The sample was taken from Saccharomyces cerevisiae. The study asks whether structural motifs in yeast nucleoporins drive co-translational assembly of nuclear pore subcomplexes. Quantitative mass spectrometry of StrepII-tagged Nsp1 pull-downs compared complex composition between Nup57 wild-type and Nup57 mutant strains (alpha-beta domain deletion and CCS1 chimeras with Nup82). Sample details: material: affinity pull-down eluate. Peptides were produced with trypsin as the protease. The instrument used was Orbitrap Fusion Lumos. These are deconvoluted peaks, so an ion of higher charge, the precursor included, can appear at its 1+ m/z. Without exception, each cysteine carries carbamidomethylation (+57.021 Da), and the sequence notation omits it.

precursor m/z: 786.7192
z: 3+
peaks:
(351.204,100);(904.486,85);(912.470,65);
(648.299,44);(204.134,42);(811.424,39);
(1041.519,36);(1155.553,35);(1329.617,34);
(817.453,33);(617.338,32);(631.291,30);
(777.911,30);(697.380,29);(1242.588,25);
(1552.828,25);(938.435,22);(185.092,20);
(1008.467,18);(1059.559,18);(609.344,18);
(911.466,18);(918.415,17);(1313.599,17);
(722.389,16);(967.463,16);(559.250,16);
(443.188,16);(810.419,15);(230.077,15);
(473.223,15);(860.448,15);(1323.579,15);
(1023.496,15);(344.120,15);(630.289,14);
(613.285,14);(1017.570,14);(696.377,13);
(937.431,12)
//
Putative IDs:
1. DNNVPQHNFSTSISSLTNNLR	0.90
Modifications: none | Theoretical neutral mass: 2357.1360 Da | Share of listed intensity explained: 21% | Cleavages seen: 7 of 20 | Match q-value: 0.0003 | Organism: Saccharomyces cerevisiae | Neutral mass: 2357.136 Da
Assignments: 230.077 b2, 344.120 b3, 443.188 b4, 617.338 y5, 817.453 y7, 904.486 y8, 1017.570 y9, 1323.579 b12-H2O